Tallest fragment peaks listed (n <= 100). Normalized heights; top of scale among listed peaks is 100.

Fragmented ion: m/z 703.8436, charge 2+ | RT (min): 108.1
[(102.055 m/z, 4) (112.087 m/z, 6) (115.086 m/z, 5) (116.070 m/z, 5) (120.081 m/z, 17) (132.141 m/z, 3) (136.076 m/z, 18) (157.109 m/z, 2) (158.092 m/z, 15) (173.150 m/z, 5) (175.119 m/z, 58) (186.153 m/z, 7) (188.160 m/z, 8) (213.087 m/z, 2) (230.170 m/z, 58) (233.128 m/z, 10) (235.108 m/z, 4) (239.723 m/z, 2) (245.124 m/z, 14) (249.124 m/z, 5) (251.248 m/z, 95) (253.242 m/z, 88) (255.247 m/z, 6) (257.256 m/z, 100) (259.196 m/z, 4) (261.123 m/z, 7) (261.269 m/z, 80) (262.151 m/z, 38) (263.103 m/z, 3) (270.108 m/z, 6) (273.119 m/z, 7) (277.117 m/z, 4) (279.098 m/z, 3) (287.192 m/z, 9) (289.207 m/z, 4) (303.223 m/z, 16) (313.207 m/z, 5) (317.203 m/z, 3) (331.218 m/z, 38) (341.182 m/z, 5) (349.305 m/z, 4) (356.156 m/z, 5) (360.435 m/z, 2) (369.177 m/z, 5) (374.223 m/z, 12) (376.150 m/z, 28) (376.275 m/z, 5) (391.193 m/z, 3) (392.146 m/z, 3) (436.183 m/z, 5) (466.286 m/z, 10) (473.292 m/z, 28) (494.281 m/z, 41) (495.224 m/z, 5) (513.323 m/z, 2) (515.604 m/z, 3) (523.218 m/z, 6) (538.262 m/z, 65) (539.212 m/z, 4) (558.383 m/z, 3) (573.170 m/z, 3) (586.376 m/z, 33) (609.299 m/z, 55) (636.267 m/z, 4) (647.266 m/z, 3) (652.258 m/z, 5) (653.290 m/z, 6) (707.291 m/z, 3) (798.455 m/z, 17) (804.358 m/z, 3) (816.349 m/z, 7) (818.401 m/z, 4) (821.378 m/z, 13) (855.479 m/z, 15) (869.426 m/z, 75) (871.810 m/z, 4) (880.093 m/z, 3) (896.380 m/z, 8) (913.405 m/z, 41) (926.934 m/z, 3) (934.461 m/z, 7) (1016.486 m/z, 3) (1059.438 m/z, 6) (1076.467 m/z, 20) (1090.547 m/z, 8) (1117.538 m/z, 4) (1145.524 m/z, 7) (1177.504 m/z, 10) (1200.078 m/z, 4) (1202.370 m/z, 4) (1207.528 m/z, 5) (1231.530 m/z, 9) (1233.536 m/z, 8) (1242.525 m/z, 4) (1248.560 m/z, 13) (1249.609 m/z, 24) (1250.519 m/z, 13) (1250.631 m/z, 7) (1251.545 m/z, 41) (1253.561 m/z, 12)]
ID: (+229.16)-TYPYDFESR (99%)
Calculated monoisotopic mass: 1405.6717 Da
Mass error: +0.7 ppm
Intensity explained: 42%
Cleavages seen: 8 of 8
Species: Mytilus galloprovincialis
Observed mass: 1405.673 Da
Marked peaks:
| m/z | ion |
|---|---|
| 102.055 | E immonium |
| 112.087 | R-NH3 immonium |
| 120.081 | F immonium |
| 136.076 | Y immonium |
| 157.109 | y1-H2O |
| 158.092 | y1-NH3 |
| 175.119 | y1 |
| 230.170 | tag ion |
| 245.124 | y2-NH3 |
| 261.123 | y4-NH3²⁺ |
| 262.151 | y2 |
| 303.223 | a1 |
| 331.218 | b1 |
| 376.150 | internal PYD |
| 391.193 | y3 |
| 392.146 | internal DFE |
| 466.286 | a2 |
| 494.281 | b2 |
| 523.218 | internal PYDF |
| 538.262 | y4 |
| 539.212 | internal YPYD |
| 636.267 | y5-NH3 |
| 652.258 | internal PYDFE |
| 653.290 | y5 |
| 816.349 | y6 |
| 869.426 | b5 |
| 896.380 | y7-NH3 |
| 913.405 | y7 |
| 1016.486 | b6 |
| 1059.438 | y8-NH3 |
| 1076.467 | y8 |
| 1117.538 | a7 |
| 1145.524 | b7 |

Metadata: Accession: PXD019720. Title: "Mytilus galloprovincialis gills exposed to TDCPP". In terms of species, the sample is from Mytilus galloprovincialis. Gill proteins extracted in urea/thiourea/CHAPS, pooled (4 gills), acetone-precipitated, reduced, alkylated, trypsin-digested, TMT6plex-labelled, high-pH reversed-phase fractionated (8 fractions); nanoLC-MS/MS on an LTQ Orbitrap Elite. The proteins underwent trypsin digestion. MS used: LTQ Orbitrap Elite.